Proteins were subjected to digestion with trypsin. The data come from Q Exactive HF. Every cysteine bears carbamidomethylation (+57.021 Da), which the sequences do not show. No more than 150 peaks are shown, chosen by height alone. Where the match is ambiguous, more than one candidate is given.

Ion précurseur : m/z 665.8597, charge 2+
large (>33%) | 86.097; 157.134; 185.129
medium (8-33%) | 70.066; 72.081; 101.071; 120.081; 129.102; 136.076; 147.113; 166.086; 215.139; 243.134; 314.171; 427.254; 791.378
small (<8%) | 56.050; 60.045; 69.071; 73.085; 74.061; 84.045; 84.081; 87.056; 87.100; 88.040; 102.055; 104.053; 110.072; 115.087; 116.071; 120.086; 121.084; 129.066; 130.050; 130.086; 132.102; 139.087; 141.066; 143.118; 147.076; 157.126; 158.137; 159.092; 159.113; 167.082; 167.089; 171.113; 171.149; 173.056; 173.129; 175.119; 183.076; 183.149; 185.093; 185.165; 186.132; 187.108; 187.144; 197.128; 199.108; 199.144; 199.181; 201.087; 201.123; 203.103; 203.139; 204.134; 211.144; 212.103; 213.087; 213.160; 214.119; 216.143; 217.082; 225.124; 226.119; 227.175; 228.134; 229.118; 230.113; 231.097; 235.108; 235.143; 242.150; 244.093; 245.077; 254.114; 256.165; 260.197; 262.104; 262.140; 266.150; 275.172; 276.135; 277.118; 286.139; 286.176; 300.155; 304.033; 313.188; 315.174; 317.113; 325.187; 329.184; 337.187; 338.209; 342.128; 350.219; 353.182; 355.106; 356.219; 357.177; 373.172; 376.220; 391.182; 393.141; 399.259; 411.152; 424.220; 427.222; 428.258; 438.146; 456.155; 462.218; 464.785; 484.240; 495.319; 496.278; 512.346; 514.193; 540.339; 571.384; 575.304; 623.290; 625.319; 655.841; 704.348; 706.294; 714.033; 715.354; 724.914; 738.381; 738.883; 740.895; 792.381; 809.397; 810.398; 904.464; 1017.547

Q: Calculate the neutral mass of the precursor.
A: M = (m/z − 1.00728) × 2 = 1329.705 Da.

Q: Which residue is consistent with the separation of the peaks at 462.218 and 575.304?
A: The spacing of 113.086 matches leucine or isoleucine (L/I), whose residue mass is 113.084.

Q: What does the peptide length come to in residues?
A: Length: 12 residues.

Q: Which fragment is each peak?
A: y1 = 147.113, y2 = 262.140, y3 = 391.182, y4 = 462.218, y5 = 575.304, y6 = 704.348, y7 = 791.378, y8 = 904.464, y9 = 1017.547, b2 = 185.129, b3 = 314.171, b4 = 427.254, b5 = 540.339, y1-18 = 129.102, y1-17 = 130.086, y3-18 = 373.172, a2 = 157.134, a3 = 286.176, a4 = 399.259, a5 = 512.346, int LS-28 = 173.129, int AE-18 = 183.076, int LL-28 = 199.181, int AE = 201.087, int LS = 201.123, int LE-28 = 215.139, int SE = 217.082, int LE-18 = 225.124, int LL = 227.175, int LE = 243.134, int ED = 245.077, int LEL-18 = 338.209, int LEL = 356.219, S immonium = 60.045, E-18 immonium = 84.045, K-17 immonium = 84.081, L/I immonium = 86.097, D immonium = 88.040, E immonium = 102.055, L/I immonium M+1 = 87.100, a2 M+1 = 158.137, b2 M+1 = 186.132, int LE-28 M+1 = 216.143, b3 M+1 = 315.174, b4 M+1 = 428.258, y7 M+1 = 792.381

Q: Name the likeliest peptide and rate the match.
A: ALELLSEIAEDK [very high]